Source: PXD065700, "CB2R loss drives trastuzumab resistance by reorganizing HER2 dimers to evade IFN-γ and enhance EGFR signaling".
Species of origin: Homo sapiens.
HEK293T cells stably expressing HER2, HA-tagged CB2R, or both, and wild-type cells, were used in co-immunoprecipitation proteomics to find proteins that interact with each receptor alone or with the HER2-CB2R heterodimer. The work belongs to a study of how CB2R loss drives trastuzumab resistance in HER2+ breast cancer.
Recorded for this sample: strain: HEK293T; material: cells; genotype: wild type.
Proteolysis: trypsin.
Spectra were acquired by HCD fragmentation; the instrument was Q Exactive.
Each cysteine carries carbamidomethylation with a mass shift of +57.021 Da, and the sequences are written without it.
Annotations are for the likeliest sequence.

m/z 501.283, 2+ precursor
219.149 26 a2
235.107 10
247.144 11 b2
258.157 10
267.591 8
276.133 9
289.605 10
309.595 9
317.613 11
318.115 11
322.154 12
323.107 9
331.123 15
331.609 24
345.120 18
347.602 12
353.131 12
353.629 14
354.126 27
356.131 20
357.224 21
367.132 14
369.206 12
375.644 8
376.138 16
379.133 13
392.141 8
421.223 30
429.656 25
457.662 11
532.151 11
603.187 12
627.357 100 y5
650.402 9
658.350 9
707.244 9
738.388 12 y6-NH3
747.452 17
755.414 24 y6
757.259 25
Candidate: VFQPQNLR
Certainty: good
Other contenders: none
Mods: none
Elemental formula: C45H72N14O12
Theoretical neutral mass: 1000.5454 Da
Matched intensity: 26%
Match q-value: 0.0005
Species: Homo sapiens
Neutral mass: 1000.551 Da